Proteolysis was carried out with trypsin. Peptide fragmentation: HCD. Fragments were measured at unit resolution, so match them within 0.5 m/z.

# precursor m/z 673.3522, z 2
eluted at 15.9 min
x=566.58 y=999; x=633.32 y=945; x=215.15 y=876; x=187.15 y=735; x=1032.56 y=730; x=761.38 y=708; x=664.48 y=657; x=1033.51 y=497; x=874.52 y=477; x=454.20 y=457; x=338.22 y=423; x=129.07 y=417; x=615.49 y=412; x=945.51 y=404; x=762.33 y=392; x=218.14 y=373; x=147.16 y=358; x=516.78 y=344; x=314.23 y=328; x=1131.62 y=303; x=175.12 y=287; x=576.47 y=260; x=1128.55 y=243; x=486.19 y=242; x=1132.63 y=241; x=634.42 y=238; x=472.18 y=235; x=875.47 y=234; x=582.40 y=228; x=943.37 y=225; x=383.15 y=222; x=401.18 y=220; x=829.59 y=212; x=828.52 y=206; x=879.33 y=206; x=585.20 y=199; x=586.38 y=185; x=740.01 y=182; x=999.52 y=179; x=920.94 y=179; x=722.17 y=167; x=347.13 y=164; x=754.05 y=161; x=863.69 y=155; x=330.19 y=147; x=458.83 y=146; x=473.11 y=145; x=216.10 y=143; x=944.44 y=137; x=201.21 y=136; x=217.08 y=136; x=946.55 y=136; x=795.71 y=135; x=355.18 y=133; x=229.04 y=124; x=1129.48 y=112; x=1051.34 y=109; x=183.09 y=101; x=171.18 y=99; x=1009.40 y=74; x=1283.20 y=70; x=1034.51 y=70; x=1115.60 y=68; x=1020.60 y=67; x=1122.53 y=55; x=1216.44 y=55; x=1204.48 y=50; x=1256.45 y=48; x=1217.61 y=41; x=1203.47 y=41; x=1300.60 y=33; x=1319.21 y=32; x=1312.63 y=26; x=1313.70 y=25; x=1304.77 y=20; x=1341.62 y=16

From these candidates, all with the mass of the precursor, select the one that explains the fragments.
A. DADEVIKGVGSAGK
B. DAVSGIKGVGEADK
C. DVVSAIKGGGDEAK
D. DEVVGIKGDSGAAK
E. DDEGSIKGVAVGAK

Select C (DVVSAIKGGGDEAK). Compare the matched b and y ions: 4 for A, 5 for B, 21 for C, 4 for D and 6 for E.

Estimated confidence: 99%
Annotation: y12^2 at 566.58; y7 at 633.32; b2 at 215.15; a2 at 187.15; y11 at 1032.56; y8 at 761.38; precursor-18^2 at 664.48; y11 M+1 at 1033.51; y9 at 874.52; b5-18 at 454.20; y1-18 at 129.07; y10 at 945.51; y8 M+1 at 762.33; y2 at 218.14; y1 at 147.16; y11^2 at 516.78; b3 at 314.23; y12 at 1131.62; b12 at 1128.55; y12 M+1 at 1132.63; y7 M+1 at 634.42; b5 at 472.18; y9 M+1 at 875.47; b4-18 at 383.15; b4 at 401.18; b11 at 999.52; y3 at 347.13; y3-17 at 330.19; y10 M+1 at 946.55; b12 M+1 at 1129.48